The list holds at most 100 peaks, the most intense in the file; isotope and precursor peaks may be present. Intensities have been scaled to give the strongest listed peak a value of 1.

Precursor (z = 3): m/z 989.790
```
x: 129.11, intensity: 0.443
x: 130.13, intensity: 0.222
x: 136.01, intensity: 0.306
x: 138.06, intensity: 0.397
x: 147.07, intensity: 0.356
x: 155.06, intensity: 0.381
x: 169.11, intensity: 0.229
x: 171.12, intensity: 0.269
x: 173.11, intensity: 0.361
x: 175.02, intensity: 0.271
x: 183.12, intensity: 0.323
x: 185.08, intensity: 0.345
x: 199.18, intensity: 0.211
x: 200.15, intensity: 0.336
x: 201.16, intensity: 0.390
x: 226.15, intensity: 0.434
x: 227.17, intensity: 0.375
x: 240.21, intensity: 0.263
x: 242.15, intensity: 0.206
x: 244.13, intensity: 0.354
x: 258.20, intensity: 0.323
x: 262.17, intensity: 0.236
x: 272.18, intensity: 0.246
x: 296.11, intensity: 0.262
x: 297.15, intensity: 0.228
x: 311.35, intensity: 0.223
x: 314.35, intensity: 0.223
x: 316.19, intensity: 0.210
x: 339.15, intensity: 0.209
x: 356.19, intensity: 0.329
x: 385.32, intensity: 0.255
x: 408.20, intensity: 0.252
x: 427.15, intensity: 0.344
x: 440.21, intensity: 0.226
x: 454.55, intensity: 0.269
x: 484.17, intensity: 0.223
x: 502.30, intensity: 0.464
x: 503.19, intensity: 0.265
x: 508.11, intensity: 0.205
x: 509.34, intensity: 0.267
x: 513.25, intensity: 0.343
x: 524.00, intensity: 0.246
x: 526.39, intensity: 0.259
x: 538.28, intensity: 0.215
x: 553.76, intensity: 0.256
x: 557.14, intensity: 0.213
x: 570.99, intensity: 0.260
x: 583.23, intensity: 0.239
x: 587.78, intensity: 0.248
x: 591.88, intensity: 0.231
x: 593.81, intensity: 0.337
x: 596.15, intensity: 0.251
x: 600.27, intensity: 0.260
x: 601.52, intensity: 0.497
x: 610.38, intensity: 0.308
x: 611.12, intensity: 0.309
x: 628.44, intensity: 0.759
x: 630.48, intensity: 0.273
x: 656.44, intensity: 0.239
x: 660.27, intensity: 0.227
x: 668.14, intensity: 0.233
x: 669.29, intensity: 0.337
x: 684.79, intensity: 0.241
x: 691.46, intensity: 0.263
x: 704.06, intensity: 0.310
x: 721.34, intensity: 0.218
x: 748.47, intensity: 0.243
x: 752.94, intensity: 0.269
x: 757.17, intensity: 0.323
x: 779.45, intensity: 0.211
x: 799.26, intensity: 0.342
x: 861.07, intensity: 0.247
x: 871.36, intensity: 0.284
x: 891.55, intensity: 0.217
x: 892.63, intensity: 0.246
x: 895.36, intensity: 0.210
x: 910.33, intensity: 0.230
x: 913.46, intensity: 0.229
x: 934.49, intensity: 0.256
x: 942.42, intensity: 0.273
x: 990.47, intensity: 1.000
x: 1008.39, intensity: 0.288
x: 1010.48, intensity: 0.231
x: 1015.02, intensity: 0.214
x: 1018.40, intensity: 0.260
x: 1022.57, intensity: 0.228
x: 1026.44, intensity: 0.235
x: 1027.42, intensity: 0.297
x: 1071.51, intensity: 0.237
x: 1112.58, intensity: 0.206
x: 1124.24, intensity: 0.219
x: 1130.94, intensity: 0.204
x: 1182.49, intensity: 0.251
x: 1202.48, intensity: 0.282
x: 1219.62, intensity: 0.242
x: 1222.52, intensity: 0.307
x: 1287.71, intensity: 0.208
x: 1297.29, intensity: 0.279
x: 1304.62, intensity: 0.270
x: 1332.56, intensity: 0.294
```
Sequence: VRQEDENFNSLLQNGVNLNNS(+79.97)PEEK
Estimated probability: 99%
Modified residues: phosphorylation on S21
From protein: Erbin (Erbin, Q80TH2)
Position in protein: 692-716
Taxon: Mus musculus
Precursor neutral mass: 2966.348 Da
Identified fragments: 147.07 is y1, 356.19 is a3, 484.17 is y4-H2O, 502.30 is y4, 513.25 is b4, 610.38 is b10^2+ or b5-H2O, 669.29 is y5, 871.36 is b7, 1010.48 is y8, 1018.40 is b8, 1026.44 is y9-H3PO4, 1219.62 is b10, 1332.56 is b11

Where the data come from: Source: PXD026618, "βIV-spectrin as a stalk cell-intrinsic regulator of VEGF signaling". The sample was obtained from Mus musculus. The study asks how the cytoskeletal protein betaIV-spectrin regulates sprouting angiogenesis and VEGF receptor 2 signaling. Proteomes and phosphoproteomes of control and betaIV-spectrin knockdown (shRNA) mouse embryonic endothelial cells were compared by label-free LC-MS/MS. Conditions of this sample: material: endothelial cells. Instrument of acquisition: Orbitrap Fusion Lumos. Fragments were measured at unit resolution, so match them within 0.5 m/z.